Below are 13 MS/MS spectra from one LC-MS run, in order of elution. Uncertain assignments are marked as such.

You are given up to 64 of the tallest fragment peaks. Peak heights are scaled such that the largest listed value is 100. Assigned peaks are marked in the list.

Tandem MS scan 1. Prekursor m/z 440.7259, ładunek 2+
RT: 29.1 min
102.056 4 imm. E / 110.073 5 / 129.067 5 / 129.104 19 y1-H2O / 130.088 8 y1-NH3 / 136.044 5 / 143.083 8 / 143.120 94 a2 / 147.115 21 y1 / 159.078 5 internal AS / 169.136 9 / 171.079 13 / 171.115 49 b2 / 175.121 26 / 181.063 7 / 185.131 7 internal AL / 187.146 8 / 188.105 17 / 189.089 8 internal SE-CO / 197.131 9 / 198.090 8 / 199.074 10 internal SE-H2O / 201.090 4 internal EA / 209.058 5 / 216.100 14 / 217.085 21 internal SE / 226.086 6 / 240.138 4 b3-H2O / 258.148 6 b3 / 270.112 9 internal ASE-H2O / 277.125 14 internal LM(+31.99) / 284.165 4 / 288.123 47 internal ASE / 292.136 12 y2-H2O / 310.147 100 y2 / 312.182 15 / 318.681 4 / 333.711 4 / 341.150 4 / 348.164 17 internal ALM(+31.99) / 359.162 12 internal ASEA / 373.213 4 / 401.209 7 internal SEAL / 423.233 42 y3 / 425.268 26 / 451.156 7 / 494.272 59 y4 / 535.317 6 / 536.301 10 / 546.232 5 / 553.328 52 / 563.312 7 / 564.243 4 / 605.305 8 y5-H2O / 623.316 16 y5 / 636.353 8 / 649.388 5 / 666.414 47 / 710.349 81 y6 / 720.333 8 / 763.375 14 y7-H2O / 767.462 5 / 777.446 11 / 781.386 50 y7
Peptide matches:
1. VASEALM(+31.99)K, high
Monoisotopic mass: 879.4372 Da | Precursor mass error: +0.1 ppm

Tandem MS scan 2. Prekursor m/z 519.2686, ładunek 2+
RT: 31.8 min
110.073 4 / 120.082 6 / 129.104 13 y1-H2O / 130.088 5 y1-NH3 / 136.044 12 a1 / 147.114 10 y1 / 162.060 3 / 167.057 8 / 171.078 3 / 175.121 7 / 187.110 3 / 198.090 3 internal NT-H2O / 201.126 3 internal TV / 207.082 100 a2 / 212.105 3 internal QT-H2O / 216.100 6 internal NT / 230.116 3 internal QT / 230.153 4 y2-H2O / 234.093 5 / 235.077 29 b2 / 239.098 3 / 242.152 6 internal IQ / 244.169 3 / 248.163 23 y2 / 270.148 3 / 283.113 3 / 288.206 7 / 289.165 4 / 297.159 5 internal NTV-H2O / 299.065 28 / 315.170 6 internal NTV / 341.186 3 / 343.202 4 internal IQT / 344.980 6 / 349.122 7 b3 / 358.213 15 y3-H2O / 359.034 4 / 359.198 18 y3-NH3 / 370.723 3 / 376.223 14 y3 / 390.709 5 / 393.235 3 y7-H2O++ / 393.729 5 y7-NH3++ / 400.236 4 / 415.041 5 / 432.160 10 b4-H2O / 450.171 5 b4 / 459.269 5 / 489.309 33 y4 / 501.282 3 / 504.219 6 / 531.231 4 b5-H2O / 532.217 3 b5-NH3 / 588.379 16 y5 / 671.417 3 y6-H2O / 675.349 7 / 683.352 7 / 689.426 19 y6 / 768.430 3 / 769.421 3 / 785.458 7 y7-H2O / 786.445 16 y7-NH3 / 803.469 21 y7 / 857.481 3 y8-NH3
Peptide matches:
1. M(+31.99)ANTVIQTK, high
Monoisotopic mass: 1036.5223 Da | Precursor mass error: +0.3 ppm

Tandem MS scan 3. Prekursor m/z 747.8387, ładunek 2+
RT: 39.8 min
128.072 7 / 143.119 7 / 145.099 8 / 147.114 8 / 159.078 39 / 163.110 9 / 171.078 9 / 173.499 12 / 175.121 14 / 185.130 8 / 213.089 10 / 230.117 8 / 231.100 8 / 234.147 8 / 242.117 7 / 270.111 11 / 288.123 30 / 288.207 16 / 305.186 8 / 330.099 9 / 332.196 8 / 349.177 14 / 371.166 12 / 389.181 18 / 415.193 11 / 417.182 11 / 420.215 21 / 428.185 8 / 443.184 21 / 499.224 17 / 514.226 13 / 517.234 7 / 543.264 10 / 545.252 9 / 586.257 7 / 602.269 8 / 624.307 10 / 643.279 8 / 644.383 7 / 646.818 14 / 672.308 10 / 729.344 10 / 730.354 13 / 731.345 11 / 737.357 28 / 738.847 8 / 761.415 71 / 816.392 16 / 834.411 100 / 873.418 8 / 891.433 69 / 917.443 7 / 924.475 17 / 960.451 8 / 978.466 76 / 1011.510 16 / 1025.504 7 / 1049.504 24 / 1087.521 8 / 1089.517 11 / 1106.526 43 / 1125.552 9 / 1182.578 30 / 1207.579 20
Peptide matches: unassigned

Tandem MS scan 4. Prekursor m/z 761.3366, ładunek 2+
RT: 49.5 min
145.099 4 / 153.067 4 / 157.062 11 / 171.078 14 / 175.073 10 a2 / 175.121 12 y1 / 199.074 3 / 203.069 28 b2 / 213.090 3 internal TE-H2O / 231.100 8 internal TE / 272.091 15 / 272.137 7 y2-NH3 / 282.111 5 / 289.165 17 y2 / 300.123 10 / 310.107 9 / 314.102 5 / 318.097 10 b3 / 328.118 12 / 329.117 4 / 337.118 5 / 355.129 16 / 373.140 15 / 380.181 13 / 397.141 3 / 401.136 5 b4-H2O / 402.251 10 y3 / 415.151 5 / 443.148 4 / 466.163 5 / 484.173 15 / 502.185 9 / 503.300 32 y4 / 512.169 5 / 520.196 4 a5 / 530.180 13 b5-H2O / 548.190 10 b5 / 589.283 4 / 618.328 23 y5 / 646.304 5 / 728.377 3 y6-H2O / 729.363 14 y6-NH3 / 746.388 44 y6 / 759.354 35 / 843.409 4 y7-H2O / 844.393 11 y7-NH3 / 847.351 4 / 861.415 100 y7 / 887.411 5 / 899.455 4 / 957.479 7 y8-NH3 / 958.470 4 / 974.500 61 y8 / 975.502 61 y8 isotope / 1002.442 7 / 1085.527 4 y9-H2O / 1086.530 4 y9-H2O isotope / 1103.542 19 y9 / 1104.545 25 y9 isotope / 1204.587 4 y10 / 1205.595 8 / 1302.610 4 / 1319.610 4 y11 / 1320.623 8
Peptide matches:
1. SDS(+27.99)TEIDQDTINR, high
Monoisotopic mass: 1520.6591 Da | Precursor mass error: -0.3 ppm

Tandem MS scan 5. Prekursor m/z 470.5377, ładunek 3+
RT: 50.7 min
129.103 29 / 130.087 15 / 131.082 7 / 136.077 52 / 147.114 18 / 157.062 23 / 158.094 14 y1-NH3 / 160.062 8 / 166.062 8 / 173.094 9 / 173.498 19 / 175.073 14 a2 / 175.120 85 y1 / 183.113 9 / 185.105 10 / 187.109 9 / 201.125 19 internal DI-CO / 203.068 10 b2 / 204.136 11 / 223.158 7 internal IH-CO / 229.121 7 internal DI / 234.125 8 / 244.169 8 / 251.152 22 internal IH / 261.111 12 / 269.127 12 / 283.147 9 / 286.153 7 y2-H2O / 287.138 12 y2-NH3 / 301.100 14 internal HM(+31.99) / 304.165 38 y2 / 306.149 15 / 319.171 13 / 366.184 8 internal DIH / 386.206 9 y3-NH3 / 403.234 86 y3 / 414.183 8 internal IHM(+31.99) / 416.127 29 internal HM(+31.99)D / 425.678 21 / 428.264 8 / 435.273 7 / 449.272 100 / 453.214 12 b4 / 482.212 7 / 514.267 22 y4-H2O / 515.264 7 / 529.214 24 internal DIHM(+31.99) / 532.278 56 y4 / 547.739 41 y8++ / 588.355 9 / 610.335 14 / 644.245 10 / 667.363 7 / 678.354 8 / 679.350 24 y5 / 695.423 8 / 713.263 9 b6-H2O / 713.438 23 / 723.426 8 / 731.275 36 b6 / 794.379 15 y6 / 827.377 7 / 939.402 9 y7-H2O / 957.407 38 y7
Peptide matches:
1. SDIHM(+31.99)DFEVER, high
Monoisotopic mass: 1408.5929 Da | Precursor mass error: -1.1 ppm | Protein match: Coagulation factor XIII A chain (F13A1, A0A8D0SF31)

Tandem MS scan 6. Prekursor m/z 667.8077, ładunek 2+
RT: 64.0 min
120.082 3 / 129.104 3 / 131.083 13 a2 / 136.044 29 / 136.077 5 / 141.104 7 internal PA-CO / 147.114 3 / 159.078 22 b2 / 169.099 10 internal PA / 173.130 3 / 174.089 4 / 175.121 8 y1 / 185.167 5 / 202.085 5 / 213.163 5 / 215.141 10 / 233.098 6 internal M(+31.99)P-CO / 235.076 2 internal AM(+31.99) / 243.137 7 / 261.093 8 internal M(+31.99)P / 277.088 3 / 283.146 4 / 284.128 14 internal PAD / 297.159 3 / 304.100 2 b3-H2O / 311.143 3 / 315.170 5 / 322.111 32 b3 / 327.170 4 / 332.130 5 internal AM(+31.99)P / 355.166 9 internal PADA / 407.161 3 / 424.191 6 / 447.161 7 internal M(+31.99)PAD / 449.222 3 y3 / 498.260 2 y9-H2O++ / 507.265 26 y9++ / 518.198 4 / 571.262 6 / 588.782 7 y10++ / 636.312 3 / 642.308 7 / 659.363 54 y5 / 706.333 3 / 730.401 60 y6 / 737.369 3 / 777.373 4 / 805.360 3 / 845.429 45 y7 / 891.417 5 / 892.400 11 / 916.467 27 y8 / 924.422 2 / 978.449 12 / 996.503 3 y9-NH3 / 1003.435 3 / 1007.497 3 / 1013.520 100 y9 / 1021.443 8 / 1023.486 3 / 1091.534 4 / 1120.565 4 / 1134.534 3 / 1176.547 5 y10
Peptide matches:
1. SAM(+31.99)PADAPLC(+58.01)LR, high
Monoisotopic mass: 1333.6006 Da | Precursor mass error: +0.2 ppm | Protein match: Fibromodulin (FMOD, A0A8D1W6S0)

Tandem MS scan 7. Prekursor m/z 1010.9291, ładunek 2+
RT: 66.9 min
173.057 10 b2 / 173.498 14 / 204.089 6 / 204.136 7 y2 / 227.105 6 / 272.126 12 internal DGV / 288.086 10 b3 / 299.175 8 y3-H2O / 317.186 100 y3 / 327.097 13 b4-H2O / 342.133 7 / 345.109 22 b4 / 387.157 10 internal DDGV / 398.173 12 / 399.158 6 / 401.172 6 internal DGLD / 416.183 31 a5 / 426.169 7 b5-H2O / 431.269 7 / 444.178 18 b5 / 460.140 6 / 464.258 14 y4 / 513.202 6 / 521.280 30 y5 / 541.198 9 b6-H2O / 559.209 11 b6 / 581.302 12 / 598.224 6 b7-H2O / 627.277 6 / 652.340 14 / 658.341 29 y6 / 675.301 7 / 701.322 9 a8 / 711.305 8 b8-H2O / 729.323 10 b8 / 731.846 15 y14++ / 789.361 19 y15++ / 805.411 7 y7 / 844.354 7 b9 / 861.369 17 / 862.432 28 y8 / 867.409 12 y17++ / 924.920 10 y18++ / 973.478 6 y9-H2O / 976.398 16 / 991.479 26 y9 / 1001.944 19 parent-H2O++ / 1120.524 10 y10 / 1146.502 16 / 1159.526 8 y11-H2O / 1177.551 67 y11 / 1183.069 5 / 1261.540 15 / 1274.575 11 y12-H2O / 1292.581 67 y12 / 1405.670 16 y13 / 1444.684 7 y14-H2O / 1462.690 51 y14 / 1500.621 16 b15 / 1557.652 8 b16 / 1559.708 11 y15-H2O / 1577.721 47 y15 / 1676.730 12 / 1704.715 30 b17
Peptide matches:
1. GDDGVDGLDGEEGFHGFP(+15.99)GK, high
Monoisotopic mass: 2019.8446 Da | Precursor mass error: -0.5 ppm

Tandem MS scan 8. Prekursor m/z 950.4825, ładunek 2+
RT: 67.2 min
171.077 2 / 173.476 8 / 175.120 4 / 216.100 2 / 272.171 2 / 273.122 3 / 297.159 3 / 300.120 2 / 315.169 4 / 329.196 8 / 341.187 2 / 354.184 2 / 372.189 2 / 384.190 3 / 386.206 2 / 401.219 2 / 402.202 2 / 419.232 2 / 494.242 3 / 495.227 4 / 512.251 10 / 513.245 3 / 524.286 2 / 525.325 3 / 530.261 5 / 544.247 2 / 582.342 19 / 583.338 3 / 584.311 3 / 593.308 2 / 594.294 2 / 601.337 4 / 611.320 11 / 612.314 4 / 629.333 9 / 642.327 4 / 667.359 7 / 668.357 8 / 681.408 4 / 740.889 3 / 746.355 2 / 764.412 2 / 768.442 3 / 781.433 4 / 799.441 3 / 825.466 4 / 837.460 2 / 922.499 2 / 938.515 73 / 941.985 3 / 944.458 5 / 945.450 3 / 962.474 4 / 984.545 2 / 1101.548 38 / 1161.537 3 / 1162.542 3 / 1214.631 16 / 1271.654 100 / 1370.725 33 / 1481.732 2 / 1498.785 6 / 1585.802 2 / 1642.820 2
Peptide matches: unassigned

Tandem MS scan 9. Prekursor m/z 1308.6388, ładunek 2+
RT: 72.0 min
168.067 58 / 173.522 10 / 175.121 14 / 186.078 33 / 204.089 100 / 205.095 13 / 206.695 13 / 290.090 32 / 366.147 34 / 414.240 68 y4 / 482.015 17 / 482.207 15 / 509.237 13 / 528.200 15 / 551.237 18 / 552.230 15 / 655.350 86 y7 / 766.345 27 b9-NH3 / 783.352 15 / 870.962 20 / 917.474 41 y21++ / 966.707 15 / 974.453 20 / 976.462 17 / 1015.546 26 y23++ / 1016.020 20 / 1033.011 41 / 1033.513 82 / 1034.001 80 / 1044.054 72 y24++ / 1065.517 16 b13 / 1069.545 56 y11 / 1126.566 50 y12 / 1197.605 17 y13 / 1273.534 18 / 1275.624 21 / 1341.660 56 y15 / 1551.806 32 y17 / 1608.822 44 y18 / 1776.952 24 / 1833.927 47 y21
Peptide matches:
1. GNDGSVGPVGPAGPIGSAGPP(+15.99)GFP(+15.99)GAP(+15.99)GPK, very low

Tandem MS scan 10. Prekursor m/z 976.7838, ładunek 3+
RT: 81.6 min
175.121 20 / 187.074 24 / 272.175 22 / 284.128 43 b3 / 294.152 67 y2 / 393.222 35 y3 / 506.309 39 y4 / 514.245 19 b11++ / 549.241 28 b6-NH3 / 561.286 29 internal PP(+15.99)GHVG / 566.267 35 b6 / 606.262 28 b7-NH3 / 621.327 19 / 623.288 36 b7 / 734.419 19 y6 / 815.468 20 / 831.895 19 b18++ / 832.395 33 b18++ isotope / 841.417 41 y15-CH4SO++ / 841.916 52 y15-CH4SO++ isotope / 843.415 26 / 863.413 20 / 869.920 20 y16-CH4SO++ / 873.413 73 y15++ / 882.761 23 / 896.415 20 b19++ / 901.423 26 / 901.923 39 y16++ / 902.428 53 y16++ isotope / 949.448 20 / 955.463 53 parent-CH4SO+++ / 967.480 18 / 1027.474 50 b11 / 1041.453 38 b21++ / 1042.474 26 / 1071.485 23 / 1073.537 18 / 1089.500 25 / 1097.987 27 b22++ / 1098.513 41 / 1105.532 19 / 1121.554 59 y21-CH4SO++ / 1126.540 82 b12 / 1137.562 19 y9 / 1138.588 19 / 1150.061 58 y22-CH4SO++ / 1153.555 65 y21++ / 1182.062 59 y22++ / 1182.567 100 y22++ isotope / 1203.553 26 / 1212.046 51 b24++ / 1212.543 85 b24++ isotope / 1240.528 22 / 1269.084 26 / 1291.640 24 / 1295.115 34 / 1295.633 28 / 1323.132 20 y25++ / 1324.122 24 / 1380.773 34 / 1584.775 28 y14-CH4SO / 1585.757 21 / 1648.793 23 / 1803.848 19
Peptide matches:
1. GPEGPQGPP(+15.99)GHVGPP(+15.99)GPDEC(+58.01)EILDIVM(+15.99)K, very low

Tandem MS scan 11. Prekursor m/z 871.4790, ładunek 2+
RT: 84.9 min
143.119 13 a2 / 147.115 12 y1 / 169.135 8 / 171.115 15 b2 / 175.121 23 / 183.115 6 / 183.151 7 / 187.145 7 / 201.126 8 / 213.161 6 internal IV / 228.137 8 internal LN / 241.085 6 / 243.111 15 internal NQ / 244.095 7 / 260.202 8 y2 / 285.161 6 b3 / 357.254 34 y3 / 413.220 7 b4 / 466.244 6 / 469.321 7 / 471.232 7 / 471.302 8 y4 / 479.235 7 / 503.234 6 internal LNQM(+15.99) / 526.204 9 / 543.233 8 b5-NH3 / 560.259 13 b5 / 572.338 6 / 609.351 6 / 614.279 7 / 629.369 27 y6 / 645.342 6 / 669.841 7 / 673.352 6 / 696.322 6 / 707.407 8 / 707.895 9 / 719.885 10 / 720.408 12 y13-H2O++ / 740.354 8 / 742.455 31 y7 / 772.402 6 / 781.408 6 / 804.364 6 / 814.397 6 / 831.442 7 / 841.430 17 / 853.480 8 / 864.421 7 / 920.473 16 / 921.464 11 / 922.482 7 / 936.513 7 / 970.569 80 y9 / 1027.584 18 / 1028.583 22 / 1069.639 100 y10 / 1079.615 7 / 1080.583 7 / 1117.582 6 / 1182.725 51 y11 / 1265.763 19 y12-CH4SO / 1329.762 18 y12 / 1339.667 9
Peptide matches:
1. GLNQM(+15.99)IVVELGTNPLK, very high
Monoisotopic mass: 1740.9444 Da | Precursor mass error: -0.6 ppm

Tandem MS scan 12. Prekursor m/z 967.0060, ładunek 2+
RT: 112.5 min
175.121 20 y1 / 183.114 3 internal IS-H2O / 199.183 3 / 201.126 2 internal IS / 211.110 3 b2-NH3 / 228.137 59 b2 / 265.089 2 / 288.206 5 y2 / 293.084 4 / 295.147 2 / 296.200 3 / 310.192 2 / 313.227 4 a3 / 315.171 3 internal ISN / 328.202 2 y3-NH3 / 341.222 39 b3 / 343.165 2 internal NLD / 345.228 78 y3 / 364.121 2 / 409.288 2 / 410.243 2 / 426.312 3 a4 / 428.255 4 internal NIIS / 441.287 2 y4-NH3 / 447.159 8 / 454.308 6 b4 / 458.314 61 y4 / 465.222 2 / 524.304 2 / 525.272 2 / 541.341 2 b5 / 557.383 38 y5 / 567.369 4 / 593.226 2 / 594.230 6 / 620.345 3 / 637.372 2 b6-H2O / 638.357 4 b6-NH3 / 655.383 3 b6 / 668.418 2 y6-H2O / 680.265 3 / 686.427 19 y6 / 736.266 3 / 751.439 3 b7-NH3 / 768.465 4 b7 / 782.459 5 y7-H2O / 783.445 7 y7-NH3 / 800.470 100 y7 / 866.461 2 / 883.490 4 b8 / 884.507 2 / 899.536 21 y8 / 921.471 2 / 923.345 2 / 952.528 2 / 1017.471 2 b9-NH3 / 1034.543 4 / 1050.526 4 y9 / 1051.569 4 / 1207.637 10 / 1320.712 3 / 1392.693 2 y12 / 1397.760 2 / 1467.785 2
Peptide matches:
1. LNIISNLDC(+47.98)VNEVIGIR, high
Monoisotopic mass: 1931.9986 Da | Precursor mass error: -0.6 ppm

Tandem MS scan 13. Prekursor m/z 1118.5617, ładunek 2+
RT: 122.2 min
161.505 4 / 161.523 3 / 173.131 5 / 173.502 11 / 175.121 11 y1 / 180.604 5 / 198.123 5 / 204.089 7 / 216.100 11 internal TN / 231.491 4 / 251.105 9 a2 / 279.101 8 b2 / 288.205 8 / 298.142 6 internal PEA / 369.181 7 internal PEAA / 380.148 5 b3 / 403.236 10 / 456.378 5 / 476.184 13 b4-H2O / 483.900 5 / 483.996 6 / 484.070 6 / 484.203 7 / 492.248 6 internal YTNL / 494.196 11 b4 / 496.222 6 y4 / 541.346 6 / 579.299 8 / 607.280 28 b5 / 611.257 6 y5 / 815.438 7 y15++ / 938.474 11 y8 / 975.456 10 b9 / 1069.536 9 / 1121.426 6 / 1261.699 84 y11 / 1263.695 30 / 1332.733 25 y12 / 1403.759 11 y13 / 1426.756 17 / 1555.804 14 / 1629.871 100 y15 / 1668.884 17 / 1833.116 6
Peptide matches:
1. DYTNLPEAAPLLTILDM(+31.99)SAR, high
Monoisotopic mass: 2235.1093 Da | Precursor mass error: -0.2 ppm

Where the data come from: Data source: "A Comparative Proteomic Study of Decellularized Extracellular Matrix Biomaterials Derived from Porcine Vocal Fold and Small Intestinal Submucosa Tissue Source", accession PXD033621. The sample was taken from Sus scrofa. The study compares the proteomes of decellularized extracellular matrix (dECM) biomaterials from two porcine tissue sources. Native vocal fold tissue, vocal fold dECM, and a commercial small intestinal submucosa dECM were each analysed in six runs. The sample: material: small intestinal submucosa; treatment: decellularized (commercial). The peptides come from proteins digested with trypsin. Acquisition instrument: Orbitrap Fusion.